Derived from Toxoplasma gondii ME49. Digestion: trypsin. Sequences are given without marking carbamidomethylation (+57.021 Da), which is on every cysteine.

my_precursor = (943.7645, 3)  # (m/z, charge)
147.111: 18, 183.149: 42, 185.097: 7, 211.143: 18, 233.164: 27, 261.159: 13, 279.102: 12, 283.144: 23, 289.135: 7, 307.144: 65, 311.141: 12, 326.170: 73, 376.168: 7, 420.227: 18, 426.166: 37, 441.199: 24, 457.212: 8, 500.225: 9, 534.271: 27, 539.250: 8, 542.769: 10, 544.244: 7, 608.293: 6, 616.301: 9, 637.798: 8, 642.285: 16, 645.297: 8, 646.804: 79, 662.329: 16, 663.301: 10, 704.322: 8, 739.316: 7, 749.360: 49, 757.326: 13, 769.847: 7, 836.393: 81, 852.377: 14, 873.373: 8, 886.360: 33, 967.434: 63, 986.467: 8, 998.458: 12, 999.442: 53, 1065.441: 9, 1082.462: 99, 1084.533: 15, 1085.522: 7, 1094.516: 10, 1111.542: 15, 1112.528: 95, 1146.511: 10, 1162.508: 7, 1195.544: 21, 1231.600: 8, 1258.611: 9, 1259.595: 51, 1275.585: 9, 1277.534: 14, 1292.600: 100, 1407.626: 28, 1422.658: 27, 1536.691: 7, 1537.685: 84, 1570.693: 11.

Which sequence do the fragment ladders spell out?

Precursor m/z 943.7645, charge 3+, neutral mass 2828.272 Da.

The y series is read from the C-terminus and starts from water plus a proton (19.018):
y1 147.111: +128.093 = K
y2 307.144: +160.033 = C(+57.02)
y3 420.227: +113.083 = L/I
y4 534.271: +114.044 = N
y5 662.329: +128.058 = Q
y6 749.360: +87.031 = S
y7 836.393: +87.033 = S
y8 967.434: +131.041 = M
y9 1082.462: +115.028 = D
y10 1195.544: +113.082 = L/I
y11 1292.600: +97.056 = P
y12 1407.626: +115.026 = D
y13 1570.693: +163.067 = Y
Taking the last y ion from MH+ leaves 1258.59 = a gap, not read here

b series, N-terminal residue first, counted from a proton (1.007):
b2 261.159: +260.152 = a gap that could be F + L/I
b(n) 642.285: +381.126 = a gap, not read here
b(n) 886.360: +244.075 = a gap that could be D + E, or M(+15.99) + P
b(n) 999.442: +113.082 = L/I
b(n) 1112.528: +113.086 = L/I
b(n) 1259.595: +147.067 = F
b(n) 1422.658: +163.063 = Y
b(n) 1537.685: +115.027 = D

Reading, N- to C-terminus: <gap 260.152><gap 381.126><gap 244.075>LLFYDPLDMSSQNLCK (unresolved stretches are given as masses). Each L may be isoleucine.

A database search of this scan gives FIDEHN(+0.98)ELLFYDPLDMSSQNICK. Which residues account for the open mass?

The gap of 260.152 is FI, calculated 260.152.
The gap of 381.126 is DEH, calculated 381.128.
The gap of 244.075 is N(+0.98)E, calculated 244.070.
The peptide's calculated mass is 2828.267 Da.

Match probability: 0.95
Fragment annotation:
y1 147.11
internal PL-28 183.15
internal PL 211.14
a2 233.16
b2 261.16
internal FY-28 283.14
y2-18 289.14
y2 307.14
internal FY 311.14
internal DPL 326.17
y3 420.23
internal FYD 426.17
internal DPLD 441.20
internal PLDM 457.21
b8(2+) 500.23
y4 534.27
internal LFYD 539.25
internal PLDMS 544.24
y11-18(2+) 637.80
b5 642.29
y5-17 645.30
y11(2+) 646.80
y5 662.33
y12(2+) 704.32
y6 749.36
y7 836.39
b7 886.36
y8 967.43
b8 999.44
y9-17 1065.44
y9 1082.46
a9 1084.53
b9 1112.53
y10 1195.54
a10 1231.60
b10 1259.60
y11 1292.60
y12 1407.63
b11 1422.66
b12 1537.69
y13 1570.69